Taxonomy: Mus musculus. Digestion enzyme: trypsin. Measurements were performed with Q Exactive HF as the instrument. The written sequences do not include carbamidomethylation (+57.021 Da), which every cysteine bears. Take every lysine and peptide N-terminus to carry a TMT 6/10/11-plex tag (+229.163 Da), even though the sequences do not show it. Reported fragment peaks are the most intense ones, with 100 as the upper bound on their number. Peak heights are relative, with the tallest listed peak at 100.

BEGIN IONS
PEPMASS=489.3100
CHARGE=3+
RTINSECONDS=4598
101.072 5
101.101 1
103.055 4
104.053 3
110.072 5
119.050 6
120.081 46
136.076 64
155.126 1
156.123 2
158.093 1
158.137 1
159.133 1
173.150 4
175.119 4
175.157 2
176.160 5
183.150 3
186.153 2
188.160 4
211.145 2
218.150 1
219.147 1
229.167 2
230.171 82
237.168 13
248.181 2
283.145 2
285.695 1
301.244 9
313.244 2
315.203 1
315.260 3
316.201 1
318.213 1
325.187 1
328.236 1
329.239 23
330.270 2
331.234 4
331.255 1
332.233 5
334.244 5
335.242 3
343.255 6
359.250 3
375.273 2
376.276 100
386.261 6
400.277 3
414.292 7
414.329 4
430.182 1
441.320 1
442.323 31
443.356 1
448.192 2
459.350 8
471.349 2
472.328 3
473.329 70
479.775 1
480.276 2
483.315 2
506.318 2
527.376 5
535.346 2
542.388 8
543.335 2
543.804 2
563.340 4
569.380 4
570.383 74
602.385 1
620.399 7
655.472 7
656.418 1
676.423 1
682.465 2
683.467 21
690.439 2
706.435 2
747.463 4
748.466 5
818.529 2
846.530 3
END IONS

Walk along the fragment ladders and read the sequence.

With a charge of 3+, the precursor at m/z 489.3100 amounts to 1464.908 Da as a neutral molecule.

In the y series, reading runs from the C-terminus and begins at water plus a proton (19.018):
y1 376.276: +357.258 = K(+229.16)
y2 473.329: +97.053 = P
y3 620.399: +147.070 = F
Remaining mass between the last y ion and MH+: 845.52 = a gap, left open

For the b series, read from the N-terminus and start from a proton (1.007):
b1 329.239: +328.232 = V with the terminal +229.16
b2 442.323: +113.084 = L/I
b3 570.383: +128.060 = Q
b4 683.467: +113.084 = L/I
b5 846.530: +163.063 = Y
End of the b ladder to MH+ - H2O: 601.37 = a gap, left open

Matched peptide: VIQIYFPK. Calculated mass: 1464.911 Da. Caveat: nothing in these steps tells L from I.

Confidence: 90%
Ions assigned: Q immonium 101.072 | F immonium 120.081 | Y immonium 136.076 | tag ion 230.171 | y2²⁺ 237.168 | a1 301.244 | b1 329.239 | y1-NH3 359.250 | y1 376.276 | a2 414.329 | b2 442.323 | y2 473.329 | a3 542.388 | b3 570.383 | y3-H2O 602.385 | y3 620.399 | a4 655.472 | b4 683.467 | b5 846.530